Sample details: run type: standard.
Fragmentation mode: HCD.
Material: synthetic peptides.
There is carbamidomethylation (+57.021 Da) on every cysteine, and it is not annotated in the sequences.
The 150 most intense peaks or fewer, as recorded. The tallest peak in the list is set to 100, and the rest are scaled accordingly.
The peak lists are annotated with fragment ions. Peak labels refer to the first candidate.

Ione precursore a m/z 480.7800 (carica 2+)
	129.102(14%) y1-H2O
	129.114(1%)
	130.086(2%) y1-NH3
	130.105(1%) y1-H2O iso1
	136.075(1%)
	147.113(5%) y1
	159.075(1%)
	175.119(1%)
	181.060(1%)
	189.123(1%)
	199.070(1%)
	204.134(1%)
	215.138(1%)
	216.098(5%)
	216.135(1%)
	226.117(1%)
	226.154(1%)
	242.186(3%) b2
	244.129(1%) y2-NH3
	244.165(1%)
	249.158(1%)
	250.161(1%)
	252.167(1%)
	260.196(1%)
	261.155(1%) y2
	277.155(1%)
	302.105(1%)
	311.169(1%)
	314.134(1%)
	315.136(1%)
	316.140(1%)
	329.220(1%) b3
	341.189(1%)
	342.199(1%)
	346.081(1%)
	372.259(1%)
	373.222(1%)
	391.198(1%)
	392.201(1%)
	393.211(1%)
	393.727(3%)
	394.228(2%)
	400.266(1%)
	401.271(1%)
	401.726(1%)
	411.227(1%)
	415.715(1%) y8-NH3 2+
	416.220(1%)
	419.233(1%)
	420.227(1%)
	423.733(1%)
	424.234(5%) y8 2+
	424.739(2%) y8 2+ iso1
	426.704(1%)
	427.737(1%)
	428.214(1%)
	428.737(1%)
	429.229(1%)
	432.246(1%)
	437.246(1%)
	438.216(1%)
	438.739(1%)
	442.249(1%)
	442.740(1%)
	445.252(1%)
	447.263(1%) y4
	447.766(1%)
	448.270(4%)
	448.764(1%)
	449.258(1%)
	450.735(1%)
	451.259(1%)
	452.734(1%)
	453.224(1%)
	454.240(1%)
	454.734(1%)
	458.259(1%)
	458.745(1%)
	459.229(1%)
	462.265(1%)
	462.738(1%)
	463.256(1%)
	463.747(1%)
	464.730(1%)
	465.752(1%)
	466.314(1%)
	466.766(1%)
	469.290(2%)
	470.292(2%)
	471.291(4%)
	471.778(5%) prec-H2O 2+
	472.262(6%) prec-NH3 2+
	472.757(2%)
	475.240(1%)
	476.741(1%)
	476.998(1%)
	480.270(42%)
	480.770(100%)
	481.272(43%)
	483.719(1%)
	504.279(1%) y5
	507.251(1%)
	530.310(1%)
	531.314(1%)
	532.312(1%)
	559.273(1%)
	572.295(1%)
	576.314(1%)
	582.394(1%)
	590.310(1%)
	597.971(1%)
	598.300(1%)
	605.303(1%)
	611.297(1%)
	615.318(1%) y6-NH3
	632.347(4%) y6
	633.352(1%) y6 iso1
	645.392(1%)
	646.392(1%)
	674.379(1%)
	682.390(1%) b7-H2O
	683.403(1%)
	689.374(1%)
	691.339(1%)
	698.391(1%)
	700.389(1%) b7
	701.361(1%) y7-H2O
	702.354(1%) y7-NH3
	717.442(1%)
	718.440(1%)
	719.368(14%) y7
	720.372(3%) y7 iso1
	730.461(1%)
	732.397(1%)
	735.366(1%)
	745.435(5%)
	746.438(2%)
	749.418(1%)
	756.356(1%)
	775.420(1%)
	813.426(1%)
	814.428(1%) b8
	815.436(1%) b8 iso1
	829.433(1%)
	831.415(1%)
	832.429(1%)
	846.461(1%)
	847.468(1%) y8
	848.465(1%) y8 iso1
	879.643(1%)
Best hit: IKSQGSVNK
Posterior probability: 0.90
Monoisotopic mass: 959.5400 Da; Error: +5.7 ppm; Intensity explained: 21%; Bond coverage: 7 of 8; Order not shown by the fragments: S6-V7